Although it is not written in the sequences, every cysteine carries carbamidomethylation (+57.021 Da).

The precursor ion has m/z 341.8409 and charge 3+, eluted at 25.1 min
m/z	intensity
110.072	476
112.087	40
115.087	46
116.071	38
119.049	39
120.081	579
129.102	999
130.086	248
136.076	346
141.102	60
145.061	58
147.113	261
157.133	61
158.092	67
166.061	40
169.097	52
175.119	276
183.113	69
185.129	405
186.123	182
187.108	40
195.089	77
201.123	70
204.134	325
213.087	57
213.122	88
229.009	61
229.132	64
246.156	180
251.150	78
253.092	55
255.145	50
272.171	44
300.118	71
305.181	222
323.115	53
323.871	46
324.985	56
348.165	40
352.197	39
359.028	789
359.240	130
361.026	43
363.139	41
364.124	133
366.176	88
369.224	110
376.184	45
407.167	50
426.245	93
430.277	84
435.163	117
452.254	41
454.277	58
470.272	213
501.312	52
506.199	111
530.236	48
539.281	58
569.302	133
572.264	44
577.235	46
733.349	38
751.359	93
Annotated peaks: 147.113 y1 +K; 204.134 y2 +G; 305.181 y3 +T; 452.254 y4 +F; 539.281 y5 +S; 751.359 y7 +PD; 376.184 y7++; 145.061 b2 +SG; 572.264 b6; 129.102 y1-H2O; 130.086 y1-NH3; 186.123 y2-H2O; 187.108 y2-NH3; 733.349 y7-H2O; 255.145 b3-H2O; 352.197 b4-H2O; 300.118 internal PDS; 120.081 immonium F
Ranking:
1. SGKPDSFTGK (prob. 99%)
Modified residues: none; Molecular formula: C44H70N12O16; Calculated mass: 1022.5033 Da; Matched intensity: 39%; Bond coverage: 7 of 9; Specificity: one end was not made by the enzyme

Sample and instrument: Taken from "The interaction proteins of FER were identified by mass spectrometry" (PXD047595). The sample originates from Arabidopsis thaliana. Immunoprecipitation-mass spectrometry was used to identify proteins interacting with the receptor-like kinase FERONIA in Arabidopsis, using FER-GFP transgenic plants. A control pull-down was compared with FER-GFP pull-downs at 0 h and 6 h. Recorded for this sample: genotype: FER-GFP transgenic; treatment: FER-GFP pull-down. Protein cleavage by trypsin. Instrument: Q Exactive Plus; fragmentation: HCD.